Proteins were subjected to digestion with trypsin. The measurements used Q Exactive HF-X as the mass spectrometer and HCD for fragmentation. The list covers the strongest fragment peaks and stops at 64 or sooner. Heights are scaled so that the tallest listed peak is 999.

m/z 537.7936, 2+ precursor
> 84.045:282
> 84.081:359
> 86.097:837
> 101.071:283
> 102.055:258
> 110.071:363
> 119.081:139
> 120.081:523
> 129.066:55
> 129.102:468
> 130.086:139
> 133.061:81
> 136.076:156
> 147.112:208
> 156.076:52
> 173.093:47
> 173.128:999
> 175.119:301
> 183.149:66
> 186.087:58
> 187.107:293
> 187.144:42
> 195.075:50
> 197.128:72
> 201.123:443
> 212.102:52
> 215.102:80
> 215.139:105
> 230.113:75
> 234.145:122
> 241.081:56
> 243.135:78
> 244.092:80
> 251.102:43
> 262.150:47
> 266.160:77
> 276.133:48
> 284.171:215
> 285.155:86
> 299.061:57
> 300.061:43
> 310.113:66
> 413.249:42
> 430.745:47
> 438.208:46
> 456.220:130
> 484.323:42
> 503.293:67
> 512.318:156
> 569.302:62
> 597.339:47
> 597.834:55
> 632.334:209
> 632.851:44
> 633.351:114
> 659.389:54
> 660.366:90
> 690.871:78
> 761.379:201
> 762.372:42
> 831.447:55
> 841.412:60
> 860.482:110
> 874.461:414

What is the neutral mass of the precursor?
1073.573 Da [(m/z − 1.00728) × 2].

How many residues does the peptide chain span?
The peptide has 9 residues.

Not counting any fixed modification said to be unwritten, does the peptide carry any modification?
No, none to report.

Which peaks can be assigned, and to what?
84.045 -> imm E-H2O, 86.097 -> imm L/I, 101.071 -> imm Q, 102.055 -> imm E, 173.128 -> a2, 175.119 -> y1, 201.123 -> b2, 262.150 -> y2, 503.293 -> y4, 632.334 -> y5, 761.379 -> y6, 874.461 -> y7

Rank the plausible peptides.
TVLEEQLSR (0.99)